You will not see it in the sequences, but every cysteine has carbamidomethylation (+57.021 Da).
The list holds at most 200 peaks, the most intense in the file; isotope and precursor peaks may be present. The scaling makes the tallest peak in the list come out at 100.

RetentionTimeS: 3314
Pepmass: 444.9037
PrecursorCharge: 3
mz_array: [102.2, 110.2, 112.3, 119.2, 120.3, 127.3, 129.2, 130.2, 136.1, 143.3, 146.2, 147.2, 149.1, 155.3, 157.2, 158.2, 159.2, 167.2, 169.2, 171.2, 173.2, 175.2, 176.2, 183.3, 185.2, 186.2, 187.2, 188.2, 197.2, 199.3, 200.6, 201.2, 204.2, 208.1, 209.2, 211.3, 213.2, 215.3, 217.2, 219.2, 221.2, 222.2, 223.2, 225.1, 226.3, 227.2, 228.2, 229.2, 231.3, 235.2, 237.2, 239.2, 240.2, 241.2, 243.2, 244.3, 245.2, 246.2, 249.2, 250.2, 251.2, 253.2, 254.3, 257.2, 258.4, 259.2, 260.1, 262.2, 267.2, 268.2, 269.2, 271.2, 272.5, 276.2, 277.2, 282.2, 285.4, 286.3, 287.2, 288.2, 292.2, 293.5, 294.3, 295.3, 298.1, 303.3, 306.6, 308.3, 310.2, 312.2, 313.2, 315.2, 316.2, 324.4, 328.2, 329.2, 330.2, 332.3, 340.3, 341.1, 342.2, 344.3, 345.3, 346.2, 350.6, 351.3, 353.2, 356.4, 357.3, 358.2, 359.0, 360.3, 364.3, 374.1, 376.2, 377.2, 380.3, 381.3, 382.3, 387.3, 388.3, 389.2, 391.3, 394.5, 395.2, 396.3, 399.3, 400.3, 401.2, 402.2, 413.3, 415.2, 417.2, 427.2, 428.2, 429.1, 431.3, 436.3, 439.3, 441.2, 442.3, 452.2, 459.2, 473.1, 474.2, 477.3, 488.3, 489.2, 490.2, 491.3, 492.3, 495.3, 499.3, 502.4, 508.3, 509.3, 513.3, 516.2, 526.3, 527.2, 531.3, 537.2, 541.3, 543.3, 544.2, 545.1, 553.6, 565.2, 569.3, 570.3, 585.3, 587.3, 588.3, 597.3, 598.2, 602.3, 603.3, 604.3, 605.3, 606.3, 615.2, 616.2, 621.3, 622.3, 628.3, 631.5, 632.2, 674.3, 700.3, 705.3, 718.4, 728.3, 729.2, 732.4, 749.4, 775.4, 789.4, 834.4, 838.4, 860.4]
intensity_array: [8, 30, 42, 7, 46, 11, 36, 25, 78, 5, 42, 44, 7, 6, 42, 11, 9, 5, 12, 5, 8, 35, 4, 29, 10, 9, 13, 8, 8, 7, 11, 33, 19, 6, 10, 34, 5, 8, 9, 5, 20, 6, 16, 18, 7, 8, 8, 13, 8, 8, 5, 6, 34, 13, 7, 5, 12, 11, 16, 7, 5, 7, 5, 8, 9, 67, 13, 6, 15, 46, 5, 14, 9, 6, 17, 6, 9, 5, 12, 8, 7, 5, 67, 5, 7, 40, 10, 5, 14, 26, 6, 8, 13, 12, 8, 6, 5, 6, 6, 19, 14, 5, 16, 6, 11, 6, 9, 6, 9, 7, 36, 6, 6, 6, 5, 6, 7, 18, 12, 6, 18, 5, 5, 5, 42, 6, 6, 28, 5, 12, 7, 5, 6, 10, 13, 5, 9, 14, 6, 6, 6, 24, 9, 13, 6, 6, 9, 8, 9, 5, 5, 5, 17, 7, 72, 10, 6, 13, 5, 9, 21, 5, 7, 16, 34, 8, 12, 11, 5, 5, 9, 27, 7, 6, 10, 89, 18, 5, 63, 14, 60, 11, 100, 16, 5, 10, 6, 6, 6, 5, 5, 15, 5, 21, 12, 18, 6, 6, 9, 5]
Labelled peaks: 147.2 y1, 294.3 y2, 395.2 y3, 508.3 y4, 605.3 y5, 303.3 y5 2+, 718.4 y6, 860.4 y8, 499.3 y9 2+, 221.2 b2, 473.1 b4, 544.2 b5, 615.2 b6, 728.3 b7, 129.2 y1-H2O, 110.2 imm(H), 120.3 imm(F), 136.1 imm(Y), 396.3 y3 13C, 474.2 b4 13C, 509.3 y4 13C, 545.1 b5 13C, 606.3 y5 13C, 616.2 b6 13C, 729.2 b7 13C
Best match: YGDHAAIPLTFK, probability 99%
PTMs: none | Precursor error: +1.4 ppm | Share of listed intensity explained: 26% | Bonds covered: 10 of 11 | Order not fixed by the main ion series: Y1-G2

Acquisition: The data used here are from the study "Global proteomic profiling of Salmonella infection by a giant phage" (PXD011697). Species of origin: Salmonella phage SPN3US. The sample: material: cells; medium: M9CA medium with glucose. Digestion: trypsin. The instrument was Orbitrap Fusion Lumos. Fragments were measured at unit resolution, so match them within 0.5 m/z.